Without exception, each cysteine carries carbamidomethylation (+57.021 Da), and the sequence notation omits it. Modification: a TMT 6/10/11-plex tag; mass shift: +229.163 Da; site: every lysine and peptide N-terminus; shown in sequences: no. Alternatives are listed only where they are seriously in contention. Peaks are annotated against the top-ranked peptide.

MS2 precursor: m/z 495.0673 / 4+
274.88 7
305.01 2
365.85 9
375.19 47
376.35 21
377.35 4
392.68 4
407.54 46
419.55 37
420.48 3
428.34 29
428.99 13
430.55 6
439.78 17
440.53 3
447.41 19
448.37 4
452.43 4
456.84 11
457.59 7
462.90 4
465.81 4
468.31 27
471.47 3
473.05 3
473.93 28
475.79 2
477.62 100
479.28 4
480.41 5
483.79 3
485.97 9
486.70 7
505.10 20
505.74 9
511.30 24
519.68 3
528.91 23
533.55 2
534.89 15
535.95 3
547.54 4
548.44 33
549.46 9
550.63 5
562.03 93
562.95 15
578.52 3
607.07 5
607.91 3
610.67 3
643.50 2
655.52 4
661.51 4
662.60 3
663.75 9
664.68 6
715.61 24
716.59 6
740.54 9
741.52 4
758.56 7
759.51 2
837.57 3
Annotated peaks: 447.41 -> y2 +AK, 548.44 -> y3 +T, 661.51 -> y4 +L, 758.56 -> y5 +P, 428.34 -> y6++ +P, 533.55 -> y8++ +PL, 468.31 -> b2 +TH, 456.84 -> b4++ +SK, 562.03 -> b6++ +PL, 375.19 -> b6+++, 407.54 -> b7+++ +P, 439.78 -> b8+++ +P, 715.61 -> b9++ +L, 477.62 -> b9+++, 511.30 -> b10+++ +T, 534.89 -> b11+++ +A, 643.50 -> y4-H2O, 740.54 -> y5-H2O, 419.55 -> y6-H2O++, 448.37 -> y2 M+1, 549.46 -> y3 M+1, 759.51 -> y5 M+1
Possible identities: {"THSKPLPPLTAK": 0.99}
Mods: only the fixed ones; Calculated monoisotopic mass: 1976.2391 Da; Precursor error: +0.5 ppm; Backbone bonds with an ion: 8 of 11; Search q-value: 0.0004; Organism: Homo sapiens; Order taken from the database: T1-H2, S3-K4, P5-L6

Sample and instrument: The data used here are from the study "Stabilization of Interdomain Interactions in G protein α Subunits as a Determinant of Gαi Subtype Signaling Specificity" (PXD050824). The biological material was derived from Homo sapiens. The peptides come from proteins digested with trypsin. Instrument: Orbitrap Fusion, CID. Fragment tolerance: 0.5 m/z.